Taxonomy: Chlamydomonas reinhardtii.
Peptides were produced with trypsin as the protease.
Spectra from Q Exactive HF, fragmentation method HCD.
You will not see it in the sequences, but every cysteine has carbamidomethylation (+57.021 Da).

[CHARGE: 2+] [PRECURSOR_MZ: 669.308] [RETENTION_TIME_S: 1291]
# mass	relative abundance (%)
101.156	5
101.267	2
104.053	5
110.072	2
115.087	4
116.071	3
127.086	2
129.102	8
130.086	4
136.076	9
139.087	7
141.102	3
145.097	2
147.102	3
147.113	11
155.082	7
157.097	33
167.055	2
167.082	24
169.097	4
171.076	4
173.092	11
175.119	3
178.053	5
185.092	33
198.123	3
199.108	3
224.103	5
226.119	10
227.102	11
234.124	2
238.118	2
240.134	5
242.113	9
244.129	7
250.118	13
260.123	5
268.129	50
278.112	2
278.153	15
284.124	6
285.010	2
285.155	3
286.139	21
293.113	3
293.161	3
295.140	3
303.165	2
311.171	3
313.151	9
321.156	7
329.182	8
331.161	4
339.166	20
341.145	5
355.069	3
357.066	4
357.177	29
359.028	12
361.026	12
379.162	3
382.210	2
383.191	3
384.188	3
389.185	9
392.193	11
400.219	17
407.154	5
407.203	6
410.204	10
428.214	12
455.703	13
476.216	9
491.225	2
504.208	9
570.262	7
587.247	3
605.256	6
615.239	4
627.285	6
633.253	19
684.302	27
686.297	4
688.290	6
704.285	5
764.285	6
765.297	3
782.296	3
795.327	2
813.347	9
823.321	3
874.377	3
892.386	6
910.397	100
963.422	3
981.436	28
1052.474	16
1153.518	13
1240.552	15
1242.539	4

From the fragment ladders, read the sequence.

Given a precursor m/z of 669.308 and a charge of 2+, the neutral mass equals 1336.601 Da.

The y ions, taken from the C-terminus, build up from water plus a proton (19.018):
y1 147.113: +128.095 = K
y2 278.153: +131.040 = M
y4 570.262: +292.109 = a gap consistent with E + Y
y5 627.285: +57.023 = G
y6 684.302: +57.017 = G
y7 813.347: +129.045 = E
y8 910.397: +97.050 = P
y9 981.436: +71.039 = A
y10 1052.474: +71.038 = A
y11 1153.518: +101.044 = T
y12 1240.552: +87.034 = S
From the final y ion to the whole peptide (MH+): 97.06 = P

The b series goes from the N-terminus, and its starting value is a proton (1.007):
b2 185.092: +184.085 = a gap consistent with P + S
b3 286.139: +101.047 = T
b4 357.177: +71.038 = A
b5 428.214: +71.037 = A

Partial sequence: PSTAAPEGG<292.109>MK.

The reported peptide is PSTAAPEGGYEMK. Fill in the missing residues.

292.109 = YE (calculated 292.106)
The whole peptide comes to 1336.597 Da, against 1336.601 measured.

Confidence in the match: firm, 99%
Ions assigned: Imm-M (104.053), y1-H2O+ (129.102), y1-NH3+ (130.086), Imm-Y (136.076), internal-AP-CO (141.102), internal-TA-CO (145.097), y1+ (147.113), internal-TA-H2O (155.082), a2+ (157.097), b2-H2O+ (167.082), internal-AP (169.097), internal-TA (173.092), b2+ (185.092), internal-PE-CO (199.108), internal-TAA-H2O (226.119), internal-PE (227.102), internal-AAP (240.134), internal-STA-H2O (242.113), internal-TAA (244.129), internal-STA (260.123), b3-H2O+ (268.129), internal-GGY (278.112), y2+ (278.153), internal-PEG (284.124), b3+ (286.139), internal-YE (293.113), a4+ (329.182), internal-STAA (331.161), b4-H2O+ (339.166), internal-PEGG (341.145), b4+ (357.177), y3-H2O+ (389.185), a5+ (400.219), internal-EGGY (407.154), b5-H2O+ (410.204), b5+ (428.214), y8++ (455.703), y9++ (491.225), internal-PEGGY (504.208), y4+ (570.262), y5+ (627.285), internal-PEGGYE (633.253), y6+ (684.302), y7-H2O+ (795.327), y7+ (813.347), y8-H2O+ (892.386), y8+ (910.397), y9-H2O+ (963.422), y9+ (981.436), y10+ (1052.474), y11+ (1153.518), y12+ (1240.552)